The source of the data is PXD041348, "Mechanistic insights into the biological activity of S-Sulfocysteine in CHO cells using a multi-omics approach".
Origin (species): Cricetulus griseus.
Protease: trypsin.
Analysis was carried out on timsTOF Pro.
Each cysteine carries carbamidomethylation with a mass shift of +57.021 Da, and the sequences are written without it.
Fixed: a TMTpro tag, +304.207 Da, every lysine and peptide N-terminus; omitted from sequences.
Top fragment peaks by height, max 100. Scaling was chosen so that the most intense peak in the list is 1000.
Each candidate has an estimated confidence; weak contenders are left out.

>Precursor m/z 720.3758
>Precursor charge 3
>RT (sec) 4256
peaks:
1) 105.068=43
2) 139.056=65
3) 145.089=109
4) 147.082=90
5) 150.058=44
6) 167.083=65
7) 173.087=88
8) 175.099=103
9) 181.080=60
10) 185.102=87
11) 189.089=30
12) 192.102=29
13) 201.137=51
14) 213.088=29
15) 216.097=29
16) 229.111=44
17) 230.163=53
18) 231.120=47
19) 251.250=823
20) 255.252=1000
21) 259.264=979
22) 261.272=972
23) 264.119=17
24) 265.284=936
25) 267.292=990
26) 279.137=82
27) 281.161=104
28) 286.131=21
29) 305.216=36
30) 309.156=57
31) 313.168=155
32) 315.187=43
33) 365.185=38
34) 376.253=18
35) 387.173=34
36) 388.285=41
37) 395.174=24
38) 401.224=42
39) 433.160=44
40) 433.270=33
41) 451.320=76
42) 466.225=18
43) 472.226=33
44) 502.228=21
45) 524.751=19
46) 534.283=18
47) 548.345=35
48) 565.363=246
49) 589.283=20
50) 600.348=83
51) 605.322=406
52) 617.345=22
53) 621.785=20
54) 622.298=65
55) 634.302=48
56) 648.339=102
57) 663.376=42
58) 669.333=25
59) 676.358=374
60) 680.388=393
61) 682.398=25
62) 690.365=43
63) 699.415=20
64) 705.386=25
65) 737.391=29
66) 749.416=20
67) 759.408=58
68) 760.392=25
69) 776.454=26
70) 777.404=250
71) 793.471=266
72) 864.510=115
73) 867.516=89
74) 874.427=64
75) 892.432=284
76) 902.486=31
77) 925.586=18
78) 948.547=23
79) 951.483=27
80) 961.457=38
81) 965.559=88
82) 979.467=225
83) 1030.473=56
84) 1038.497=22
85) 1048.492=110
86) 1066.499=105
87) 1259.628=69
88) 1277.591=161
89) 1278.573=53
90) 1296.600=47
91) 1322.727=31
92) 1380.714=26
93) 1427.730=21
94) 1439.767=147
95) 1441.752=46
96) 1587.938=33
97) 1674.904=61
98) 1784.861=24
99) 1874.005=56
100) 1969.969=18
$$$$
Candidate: AGGDATDSSQTALDNK, probability 99%
Formula: C76[13C]14H149N21[15N]4O35
Cleavages seen: 14 of 15
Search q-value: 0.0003
Order taken from the database: G3-D4
Interpreted peaks: whole tag 305.216 | b1 376.253 | b2 433.270 | y1 451.320 | y2 565.363 | b4 605.322 | b5 676.358 | y3 680.388 | a6 749.416 | y4-NH3 776.454 | b6 777.404 | y4 793.471 | y5 864.510 | b7-H2O 874.427 | b7 892.432 | b8-H2O 961.457 | y6 965.559 | b8 979.467 | a9 1038.497 | b9-H2O 1048.492 | b9 1066.499 | b11-H2O 1277.591 | b11-NH3 1278.573